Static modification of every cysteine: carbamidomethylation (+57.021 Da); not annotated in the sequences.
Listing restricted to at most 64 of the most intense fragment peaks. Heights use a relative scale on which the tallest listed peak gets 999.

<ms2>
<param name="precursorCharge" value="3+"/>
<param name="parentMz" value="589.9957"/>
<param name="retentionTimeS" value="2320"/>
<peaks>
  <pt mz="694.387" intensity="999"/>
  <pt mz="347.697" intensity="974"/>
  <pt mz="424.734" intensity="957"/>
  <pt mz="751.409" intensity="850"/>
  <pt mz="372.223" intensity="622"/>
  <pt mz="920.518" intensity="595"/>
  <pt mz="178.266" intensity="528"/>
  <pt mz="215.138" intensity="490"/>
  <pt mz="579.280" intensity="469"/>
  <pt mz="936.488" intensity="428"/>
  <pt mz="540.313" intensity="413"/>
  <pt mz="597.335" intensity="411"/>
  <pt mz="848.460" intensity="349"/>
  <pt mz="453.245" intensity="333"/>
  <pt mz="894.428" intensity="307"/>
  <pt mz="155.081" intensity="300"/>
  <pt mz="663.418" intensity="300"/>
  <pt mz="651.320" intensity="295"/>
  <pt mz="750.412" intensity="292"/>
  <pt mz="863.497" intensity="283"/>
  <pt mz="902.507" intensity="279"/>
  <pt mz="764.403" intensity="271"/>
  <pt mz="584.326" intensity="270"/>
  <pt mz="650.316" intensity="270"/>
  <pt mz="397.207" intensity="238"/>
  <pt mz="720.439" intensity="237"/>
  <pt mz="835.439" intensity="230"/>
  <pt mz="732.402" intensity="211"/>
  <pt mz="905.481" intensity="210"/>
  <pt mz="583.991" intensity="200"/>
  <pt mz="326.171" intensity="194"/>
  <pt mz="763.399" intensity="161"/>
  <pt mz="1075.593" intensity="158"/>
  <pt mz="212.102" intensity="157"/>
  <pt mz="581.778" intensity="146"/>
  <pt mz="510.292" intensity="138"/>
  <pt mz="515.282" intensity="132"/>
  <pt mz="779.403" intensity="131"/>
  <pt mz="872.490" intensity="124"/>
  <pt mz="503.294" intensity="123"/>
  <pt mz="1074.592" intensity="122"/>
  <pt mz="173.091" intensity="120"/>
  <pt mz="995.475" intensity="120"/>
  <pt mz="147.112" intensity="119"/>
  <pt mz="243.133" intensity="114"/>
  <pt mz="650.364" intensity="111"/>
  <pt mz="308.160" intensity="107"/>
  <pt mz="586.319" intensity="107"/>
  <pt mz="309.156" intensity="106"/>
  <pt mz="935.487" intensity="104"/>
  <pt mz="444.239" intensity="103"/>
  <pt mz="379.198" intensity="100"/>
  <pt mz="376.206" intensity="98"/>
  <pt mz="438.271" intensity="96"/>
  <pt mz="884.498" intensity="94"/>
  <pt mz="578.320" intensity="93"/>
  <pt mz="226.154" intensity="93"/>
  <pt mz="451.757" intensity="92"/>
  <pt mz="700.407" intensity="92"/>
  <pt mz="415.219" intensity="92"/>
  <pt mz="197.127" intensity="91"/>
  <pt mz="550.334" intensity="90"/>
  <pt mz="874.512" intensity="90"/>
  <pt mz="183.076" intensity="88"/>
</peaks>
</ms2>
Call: EAGPKPLGLGPGPGPAPGAK
Probability correct: 99%
Modifications: none
Molecular formula: C80H130N22O23
Mass error: -1.5 ppm
From protein: Zinc finger piccolo-type domain-containing protein (A0A8I5N092)
Order not fixed by the main ion series: E1-L7, P15-A16, P17-A19
Matched peaks: 147.112 = y1, 155.081 = int GP, 173.091 = a2, 183.076 = b2-18, 212.102 = int GPG, 226.154 = int PK, 309.156 = int GPGP, 347.697 = y8^2, 372.223 = y4, 376.206 = y9^2, 424.734 = y10^2, 438.271 = int PLGLG, 451.757 = b10-18^2, 453.245 = y11^2, 540.313 = y6, 583.991 = precursor-18^3, 584.326 = precursor-17^3, 597.335 = y7, 694.387 = y8, 732.402 = b8-18, 750.412 = b8, 751.409 = y9, 848.460 = y10, 863.497 = b9, 902.507 = b10-18, 905.481 = y11, 920.518 = b10, 1074.592 = b12, 1075.593 = y13
Likely interfering peptide: EITALAPSTM(ox)K, 2+, precursor 589.31. Ions: 243.133 = b2, 415.219 = b4, 579.280 = y5, 650.316 = y6, 763.399 = y7, 935.487 = y9

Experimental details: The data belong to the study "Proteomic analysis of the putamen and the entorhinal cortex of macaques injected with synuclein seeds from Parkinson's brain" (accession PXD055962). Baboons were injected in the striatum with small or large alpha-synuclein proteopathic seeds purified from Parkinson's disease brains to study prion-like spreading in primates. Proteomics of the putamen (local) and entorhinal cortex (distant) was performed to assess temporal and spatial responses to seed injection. Recorded for this sample: organism: Papio (baboon). Proteins were proteolysed with trypsin. Measured on Orbitrap Fusion Lumos (HCD).